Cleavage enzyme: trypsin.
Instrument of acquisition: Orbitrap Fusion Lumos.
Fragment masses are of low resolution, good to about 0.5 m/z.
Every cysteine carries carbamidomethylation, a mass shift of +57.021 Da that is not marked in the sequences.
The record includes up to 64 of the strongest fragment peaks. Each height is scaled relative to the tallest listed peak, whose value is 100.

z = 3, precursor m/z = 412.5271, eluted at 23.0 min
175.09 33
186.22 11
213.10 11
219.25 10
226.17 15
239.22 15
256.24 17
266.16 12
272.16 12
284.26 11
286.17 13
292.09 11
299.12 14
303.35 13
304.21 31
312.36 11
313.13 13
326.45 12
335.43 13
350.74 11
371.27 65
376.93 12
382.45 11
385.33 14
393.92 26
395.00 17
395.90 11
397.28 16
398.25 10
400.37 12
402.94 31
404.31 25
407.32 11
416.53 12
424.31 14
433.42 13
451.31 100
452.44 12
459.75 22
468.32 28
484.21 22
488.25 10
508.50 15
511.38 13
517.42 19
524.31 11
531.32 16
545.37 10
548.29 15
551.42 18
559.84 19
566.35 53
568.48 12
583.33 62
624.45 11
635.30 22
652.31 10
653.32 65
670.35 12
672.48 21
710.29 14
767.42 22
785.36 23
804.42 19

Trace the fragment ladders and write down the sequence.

Charge 3+ and m/z 412.5271 put the neutral mass of the precursor at 1234.559 Da.

Beginning at water plus a proton (19.018), read the y ions from the C-terminus:
y1 175.09: +156.07 = R
y2 304.21: +129.12 = E
y3 451.31: +147.10 = F
y4 566.35: +115.04 = D
y5 653.32: +86.97 = S
MH+ minus the last y ion: 582.25 = residues not identified by this step

Reading the b ions from the N-terminus, with a proton (1.007) as the start:
b2 256.24: +255.23 = perhaps R + V (order unknown)
b3 371.27: +115.03 = D
b4 468.32: +97.05 = P
b5 583.33: +115.01 = D
b6 670.35: +87.02 = S
b7 785.36: +115.01 = D
MH+ less water exceeds the last b ion by 432.20, corresponding to residues not identified by this step

Combined: {255.23}DPDSDFER. These steps give only the mass of each gap.

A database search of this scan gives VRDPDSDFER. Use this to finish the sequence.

VR accounts for the 255.23 gap (calc. 255.170).
Total: 1234.558 Da calculated, 1234.559 Da from the precursor.

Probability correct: 99%
Peak identities: 175.09 = y1, 186.22 = b3++, 239.22 = b2-NH3, 256.24 = b2, 286.17 = y2-H2O, 304.21 = y2, 371.27 = b3, 433.42 = y7++, 451.31 = y3, 452.44 = y3 isotope, 468.32 = b4, 531.32 = b9++, 548.29 = y4-H2O, 566.35 = y4, 583.33 = b5, 653.32 = y5, 670.35 = b6, 767.42 = b7-H2O, 785.36 = b7